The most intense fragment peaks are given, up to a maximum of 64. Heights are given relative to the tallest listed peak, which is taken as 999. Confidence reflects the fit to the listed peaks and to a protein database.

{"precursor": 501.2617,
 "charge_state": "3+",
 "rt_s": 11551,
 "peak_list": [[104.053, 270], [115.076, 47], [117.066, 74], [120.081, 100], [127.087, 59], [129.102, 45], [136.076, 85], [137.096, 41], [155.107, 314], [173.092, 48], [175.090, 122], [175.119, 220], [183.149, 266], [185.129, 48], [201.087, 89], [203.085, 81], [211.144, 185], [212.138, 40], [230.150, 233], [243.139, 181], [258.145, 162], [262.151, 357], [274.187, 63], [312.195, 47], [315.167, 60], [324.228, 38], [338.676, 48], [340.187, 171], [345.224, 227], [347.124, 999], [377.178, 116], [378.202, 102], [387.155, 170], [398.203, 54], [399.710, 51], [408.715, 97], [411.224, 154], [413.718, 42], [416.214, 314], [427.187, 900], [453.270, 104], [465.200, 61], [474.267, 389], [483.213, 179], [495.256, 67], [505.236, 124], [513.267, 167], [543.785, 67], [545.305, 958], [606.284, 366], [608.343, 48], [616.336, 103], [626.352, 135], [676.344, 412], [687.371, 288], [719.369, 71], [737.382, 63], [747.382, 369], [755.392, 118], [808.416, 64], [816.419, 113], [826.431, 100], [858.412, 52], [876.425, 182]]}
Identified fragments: 545.305 y5 | 676.344 y6 | 474.267 y4 | 747.382 y7 | 416.214 b4 | 104.053 imm. M | 183.149 PL-CO internal | 230.150 a2 | 345.224 y3 | 175.119 y1 | 211.144 PL internal | 876.425 y8 | 340.187 PLE internal | 513.267 b5 | 258.145 b2 | 411.224 PLEA internal | 626.352 b6 | 175.090 AM-CO internal | 755.392 b7 | 826.431 b8 | 201.087 EA internal | 203.085 AM internal | 117.066 a1 | 543.785 y10²⁺ | 495.256 y9²⁺ | 808.416 b8-H2O | 274.187 y2 | 737.382 b7-H2O | 315.167 b3 | 398.203 b4-H2O | 858.412 y8-H2O | 338.676 y6²⁺ | 608.343 b6-H2O | 173.092 EA-CO internal | 312.195 TPL internal
ID: [+57.0215]-SLGTPLEAMAEAVR
Posterior probability: 65%

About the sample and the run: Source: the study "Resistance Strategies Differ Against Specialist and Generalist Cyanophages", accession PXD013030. Experimental condition: organism: Synechococcus; treatment: cyanophage infection. enzyme=trypsin. The instrument in this experiment was Q Exactive; ions were fragmented by HCD.